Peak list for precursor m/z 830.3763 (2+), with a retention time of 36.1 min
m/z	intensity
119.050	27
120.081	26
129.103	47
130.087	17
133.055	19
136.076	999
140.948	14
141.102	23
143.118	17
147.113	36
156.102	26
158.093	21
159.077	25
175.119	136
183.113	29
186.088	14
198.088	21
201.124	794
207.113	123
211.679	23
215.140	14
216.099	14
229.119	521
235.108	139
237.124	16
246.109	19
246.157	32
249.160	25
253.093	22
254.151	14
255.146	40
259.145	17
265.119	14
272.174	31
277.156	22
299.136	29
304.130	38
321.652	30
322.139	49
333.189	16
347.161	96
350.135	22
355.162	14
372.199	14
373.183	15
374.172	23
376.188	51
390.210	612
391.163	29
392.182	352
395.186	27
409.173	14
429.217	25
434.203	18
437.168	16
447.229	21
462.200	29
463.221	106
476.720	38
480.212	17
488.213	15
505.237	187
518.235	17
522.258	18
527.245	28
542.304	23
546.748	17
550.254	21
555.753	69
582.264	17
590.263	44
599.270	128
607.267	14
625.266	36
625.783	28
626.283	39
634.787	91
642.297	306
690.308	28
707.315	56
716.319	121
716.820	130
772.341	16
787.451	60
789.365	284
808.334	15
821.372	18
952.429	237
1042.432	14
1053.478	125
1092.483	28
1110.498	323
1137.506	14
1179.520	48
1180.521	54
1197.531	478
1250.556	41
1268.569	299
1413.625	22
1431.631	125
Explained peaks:
- 175.119: y1
- 246.157: y2
- 333.189: y3
- 390.210: y4
- 505.237: y5
- 642.297: y6
- 789.365: y7
- 395.186: y7²⁺
- 952.429: y8
- 476.720: y8²⁺
- 1053.478: y9
- 527.245: y9²⁺
- 1110.498: y10
- 555.753: y10²⁺
- 1197.531: y11
- 599.270: y11²⁺
- 1268.569: y12
- 634.787: y12²⁺
- 1431.631: y13
- 716.319: y13²⁺
- 229.119: b2
- 392.182: b3
- 463.221: b4
- 550.254: b5
- 158.093: y1-NH3
- 372.199: y4-H2O
- 373.183: y4-NH3
- 488.213: y5-NH3
- 625.266: y6-NH3
- 772.341: y7-NH3
- 518.235: y9-H2O²⁺
- 1092.483: y10-H2O
- 546.748: y10-H2O²⁺
- 1179.520: y11-H2O
- 590.263: y11-H2O²⁺
- 1250.556: y12-H2O
- 625.783: y12-H2O²⁺
- 1413.625: y13-H2O
- 707.315: y13-H2O²⁺
- 374.172: b3-H2O
- 690.308: b7-H2O
- 1137.506: b10-H2O
- 201.124: a2
- 522.258: a5
- 821.372: precursor-H2O²⁺
- 159.077: internal AS
- 198.088: internal ASG-H2O
- 207.113: internal YA-CO
- 216.099: internal ASG
- 235.108: internal YA
- 237.124: internal TY-CO
- 246.109: internal SGT
- 249.160: internal IY-CO
- 253.093: internal HD
- 265.119: internal TY
- 277.156: internal IY
- 304.130: internal YAS-H2O
- 322.139: internal YAS
- 409.173: internal SGTY
- 120.081: imm. F
- 136.076: imm. Y
- 626.283: y12-H2O²⁺ isotope
- 716.820: y13²⁺ isotope
- 1180.521: y11-H2O isotope
Call: DIYASGTYFHDGSAR, 99%
Modifications: none
Molecular formula: C73H102N20O25
Monoisotopic mass: 1658.7325 Da
Bond coverage: 13 of 14
Observed mass: 1658.738 Da
Order taken from the database: D1-I2

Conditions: Digestion of the proteins employed trypsin. Instrument: Q Exactive HF (fragmentation by HCD).